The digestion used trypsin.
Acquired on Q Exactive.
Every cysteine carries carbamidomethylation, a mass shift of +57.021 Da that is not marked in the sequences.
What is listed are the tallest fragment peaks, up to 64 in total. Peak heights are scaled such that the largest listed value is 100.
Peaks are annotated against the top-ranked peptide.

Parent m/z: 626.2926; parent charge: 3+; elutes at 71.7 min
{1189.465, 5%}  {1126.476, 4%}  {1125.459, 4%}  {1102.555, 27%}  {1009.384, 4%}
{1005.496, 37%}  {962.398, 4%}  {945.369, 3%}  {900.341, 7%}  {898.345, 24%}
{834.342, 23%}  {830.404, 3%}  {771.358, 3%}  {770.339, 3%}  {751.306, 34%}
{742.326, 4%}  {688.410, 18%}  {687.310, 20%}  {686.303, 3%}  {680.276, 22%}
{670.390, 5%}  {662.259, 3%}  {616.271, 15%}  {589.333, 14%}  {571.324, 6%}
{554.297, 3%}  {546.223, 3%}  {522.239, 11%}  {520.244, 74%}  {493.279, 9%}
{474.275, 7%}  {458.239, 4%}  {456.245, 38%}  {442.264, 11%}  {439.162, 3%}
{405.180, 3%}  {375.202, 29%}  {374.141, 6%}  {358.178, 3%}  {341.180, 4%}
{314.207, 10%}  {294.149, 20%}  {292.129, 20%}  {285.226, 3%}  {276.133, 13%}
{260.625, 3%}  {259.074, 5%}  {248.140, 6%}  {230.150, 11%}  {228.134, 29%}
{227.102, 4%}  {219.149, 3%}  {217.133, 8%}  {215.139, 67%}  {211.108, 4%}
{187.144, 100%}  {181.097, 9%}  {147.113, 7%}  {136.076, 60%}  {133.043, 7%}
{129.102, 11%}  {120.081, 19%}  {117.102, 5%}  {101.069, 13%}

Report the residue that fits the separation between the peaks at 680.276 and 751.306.
gap=71.030; residue=alanine (A); residue mass=71.037

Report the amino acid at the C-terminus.
K = lysine.

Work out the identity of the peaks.
a(2) 187.144; y(4) 520.244; b(2) 215.139; Imm-Y 136.076; y(4)-CH4SO 456.245; y(6) 751.306; internal VQF 375.202; internal VQ 228.134; y(7) 898.345; y(7)-CH4SO 834.342; y(5) 680.276; y(2) 294.149; y(6)-CH4SO 687.310; internal YQ 292.129; Imm-F 120.081; b(6) 688.410; y(5)-CH4SO 616.271; b(5) 589.333; internal QF 276.133; b(4) 442.264; y(2)-CH4SO 230.150; y(1)-H2O 129.102; b(3) 314.207; Imm-C(cam) 133.043; y(1) 147.113; b(5)-H2O 571.324; internal QF-CO 248.140; b(6)-H2O 670.390; y(9) 1189.465; y(8)-NH3 1009.384; internal PE 227.102; internal YQM[Oxidation] 439.162; y(3)-H2O 405.180; y(4)^2 260.625; y(5)-H2O 662.259

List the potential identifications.
TLVQFVYQM[Oxidation]ACPEM[Oxidation]K
Match confidence: very high

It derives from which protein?
Cytosol aminopeptidase (S-Lap7, Q500X4), residues 513 to 527.

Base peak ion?
For m/z 187.144, the assignment is a(2): the first 2 residues (TL), charge 1+, minus CO.

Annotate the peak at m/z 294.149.
m/z: 294.149 | Ion: y(2) | Description: the last 2 residues (MK), charge 1+

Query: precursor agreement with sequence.
Calc. m/z 626.2929, error -0.5 ppm.